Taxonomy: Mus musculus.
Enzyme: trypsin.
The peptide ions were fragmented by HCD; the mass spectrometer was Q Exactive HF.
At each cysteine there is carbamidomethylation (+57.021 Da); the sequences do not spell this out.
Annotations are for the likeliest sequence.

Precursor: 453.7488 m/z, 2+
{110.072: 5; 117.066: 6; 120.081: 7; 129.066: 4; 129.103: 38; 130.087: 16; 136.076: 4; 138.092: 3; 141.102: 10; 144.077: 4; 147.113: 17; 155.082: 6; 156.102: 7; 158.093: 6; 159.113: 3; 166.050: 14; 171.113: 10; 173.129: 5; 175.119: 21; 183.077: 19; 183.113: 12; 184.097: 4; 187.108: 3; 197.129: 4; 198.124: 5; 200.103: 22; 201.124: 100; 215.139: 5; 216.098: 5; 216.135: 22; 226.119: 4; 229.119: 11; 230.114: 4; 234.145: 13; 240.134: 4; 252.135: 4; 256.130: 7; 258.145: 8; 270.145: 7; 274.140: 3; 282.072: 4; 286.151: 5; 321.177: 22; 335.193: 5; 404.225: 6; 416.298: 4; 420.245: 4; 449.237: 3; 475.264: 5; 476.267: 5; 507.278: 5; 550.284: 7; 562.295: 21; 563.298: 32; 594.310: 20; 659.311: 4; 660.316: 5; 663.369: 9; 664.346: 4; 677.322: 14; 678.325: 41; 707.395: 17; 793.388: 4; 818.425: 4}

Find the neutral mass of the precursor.
905.483 Da, i.e. (m/z − 1.00728) × 2.

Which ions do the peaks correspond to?
147.113 = y1 +K, 234.145 = y2 +S, 321.177 = y3 +S, 420.245 = y4 +V, 507.278 = y5 +S, 594.310 = y6 +S, 707.395 = y7 +L, 200.103 = b2 +AQ, 129.103 = y1-H2O, 130.087 = y1-NH3, 216.135 = y2-H2O, 818.425 = y8-NH3, 183.077 = b2-NH3, 256.130 = internal SSV-H2O, 274.140 = internal SSV

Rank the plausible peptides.
AQLSSVSSK
Match probability: 99%

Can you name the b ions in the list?
b2.

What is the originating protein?
Zinc finger CCCH-type antiviral protein 1 (Zc3hav1, Q3UPF5), residues 303 to 311.

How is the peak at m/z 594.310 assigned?
m/z 594.310 is due to y6, that is, the last 6 residues (SSVSSK), charge 1+.